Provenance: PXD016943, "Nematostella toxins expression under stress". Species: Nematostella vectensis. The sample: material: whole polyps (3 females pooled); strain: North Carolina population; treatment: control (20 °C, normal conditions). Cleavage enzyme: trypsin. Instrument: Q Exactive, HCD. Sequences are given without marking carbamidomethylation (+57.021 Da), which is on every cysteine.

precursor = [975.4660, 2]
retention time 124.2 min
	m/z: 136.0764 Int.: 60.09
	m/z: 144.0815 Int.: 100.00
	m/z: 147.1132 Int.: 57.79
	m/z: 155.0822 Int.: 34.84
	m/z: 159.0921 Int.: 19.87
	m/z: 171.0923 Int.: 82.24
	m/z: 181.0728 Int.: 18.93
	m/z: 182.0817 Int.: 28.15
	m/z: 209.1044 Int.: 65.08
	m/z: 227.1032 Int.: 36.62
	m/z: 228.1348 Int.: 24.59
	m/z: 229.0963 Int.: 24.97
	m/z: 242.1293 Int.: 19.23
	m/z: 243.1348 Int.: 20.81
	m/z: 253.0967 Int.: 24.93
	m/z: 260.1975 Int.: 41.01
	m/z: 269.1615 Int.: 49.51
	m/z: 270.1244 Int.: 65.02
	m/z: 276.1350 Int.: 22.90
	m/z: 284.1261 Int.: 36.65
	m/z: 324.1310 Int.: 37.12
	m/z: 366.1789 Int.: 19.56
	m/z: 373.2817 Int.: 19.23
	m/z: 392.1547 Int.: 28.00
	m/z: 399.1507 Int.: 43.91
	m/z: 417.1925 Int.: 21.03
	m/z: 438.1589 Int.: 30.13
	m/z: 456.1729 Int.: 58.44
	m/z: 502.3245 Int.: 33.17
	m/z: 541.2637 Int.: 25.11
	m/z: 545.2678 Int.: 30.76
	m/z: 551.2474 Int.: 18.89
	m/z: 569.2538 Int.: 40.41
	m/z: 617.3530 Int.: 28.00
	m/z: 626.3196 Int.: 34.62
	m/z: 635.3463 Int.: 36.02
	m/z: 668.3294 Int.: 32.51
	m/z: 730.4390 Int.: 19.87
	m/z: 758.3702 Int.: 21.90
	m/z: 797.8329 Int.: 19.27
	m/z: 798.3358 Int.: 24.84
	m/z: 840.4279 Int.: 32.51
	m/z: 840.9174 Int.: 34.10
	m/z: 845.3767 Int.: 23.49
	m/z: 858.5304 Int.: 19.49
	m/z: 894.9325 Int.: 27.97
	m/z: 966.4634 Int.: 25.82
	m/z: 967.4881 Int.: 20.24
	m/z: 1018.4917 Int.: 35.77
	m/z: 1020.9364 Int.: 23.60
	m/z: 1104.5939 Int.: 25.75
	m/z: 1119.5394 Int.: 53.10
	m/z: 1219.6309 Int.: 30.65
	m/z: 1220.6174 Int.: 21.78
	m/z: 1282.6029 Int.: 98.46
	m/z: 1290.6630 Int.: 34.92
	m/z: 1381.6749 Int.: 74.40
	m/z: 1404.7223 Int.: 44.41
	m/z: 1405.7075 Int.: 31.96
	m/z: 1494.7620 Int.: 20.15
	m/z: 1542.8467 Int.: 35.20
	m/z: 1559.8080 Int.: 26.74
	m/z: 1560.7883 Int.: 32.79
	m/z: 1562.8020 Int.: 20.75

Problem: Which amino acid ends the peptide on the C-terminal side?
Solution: Leucine or isoleucine (L/I)

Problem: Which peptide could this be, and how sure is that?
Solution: GPEGDIVYTGSLTDFEHL
Conf.: 0.99
Other possibilities: nothing close

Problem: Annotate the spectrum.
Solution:
- imm(Y), 136.08
- b2, 155.08
- y2, 269.16
- b3, 284.13
- int PEGD, 399.15
- b5-H2O, 438.16
- b5, 456.17
- a6, 541.26
- b6-H2O, 551.25
- b6, 569.25
- b7, 668.33
- prec-H2O++, 966.46
- y9, 1018.49
- y10, 1119.54
- y11, 1282.60
- y12, 1381.67
- y13, 1494.76

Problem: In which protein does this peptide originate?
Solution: Thioredoxin domain-containing protein (NEMVEDRAFT_v1g237233, A7SG87), residues 210 to 227.

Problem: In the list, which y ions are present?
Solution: y2, y9, y10, y11, y12 and y13.